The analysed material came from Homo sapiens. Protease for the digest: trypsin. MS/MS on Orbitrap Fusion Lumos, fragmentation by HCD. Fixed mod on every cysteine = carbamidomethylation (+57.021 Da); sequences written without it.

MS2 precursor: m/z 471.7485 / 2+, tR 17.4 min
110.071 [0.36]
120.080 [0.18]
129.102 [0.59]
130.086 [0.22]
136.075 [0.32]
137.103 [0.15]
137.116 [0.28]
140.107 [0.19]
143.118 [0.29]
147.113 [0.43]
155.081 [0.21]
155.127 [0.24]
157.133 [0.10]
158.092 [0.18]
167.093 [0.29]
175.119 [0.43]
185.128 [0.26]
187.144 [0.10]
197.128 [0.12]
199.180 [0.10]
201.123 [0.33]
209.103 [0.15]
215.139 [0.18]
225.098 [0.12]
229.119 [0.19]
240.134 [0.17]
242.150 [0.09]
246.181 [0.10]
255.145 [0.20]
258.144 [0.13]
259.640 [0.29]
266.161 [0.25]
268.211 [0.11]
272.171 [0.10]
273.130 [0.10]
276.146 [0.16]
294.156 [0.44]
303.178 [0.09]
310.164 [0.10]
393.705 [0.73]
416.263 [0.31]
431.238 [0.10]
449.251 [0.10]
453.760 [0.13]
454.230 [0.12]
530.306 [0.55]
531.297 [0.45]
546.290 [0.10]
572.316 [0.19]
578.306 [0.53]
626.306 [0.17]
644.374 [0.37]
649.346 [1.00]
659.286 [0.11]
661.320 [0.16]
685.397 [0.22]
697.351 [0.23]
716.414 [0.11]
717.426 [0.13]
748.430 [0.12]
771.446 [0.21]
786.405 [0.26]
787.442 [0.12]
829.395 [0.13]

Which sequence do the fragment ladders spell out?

From precursor m/z 471.7485 and charge 2+, the neutral mass comes to 941.482 Da.

We read the y series from the C-terminus, starting from water plus a proton (19.018):
y1 175.119: +156.101 = R
y2 303.178: +128.059 = Q
y3 431.238: +128.060 = Q
y4 578.306: +147.068 = F
y5 649.346: +71.040 = A
y6 786.405: +137.059 = H
What remains between the final y ion and the whole peptide (MH+)? 156.08 = possibly R, or G + V

Combined: {156.08}HAFQQR. These steps give only the mass of each gap.

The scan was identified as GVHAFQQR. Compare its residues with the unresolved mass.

156.08 Da is GV, whose residues add up to 156.090.
The whole peptide comes to 941.483 Da, against 941.482 measured.

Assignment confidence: high
Peak assignments:
- 175.119: y1
- 303.178: y2
- 431.238: y3
- 578.306: y4
- 649.346: y5
- 786.405: y6
- 393.705: y6^2+
- 294.156: b3
- 158.092: y1-NH3
- 276.146: b3-H2O
- 129.102: a2
- 266.161: a3
- 110.071: immonium H
- 120.080: immonium F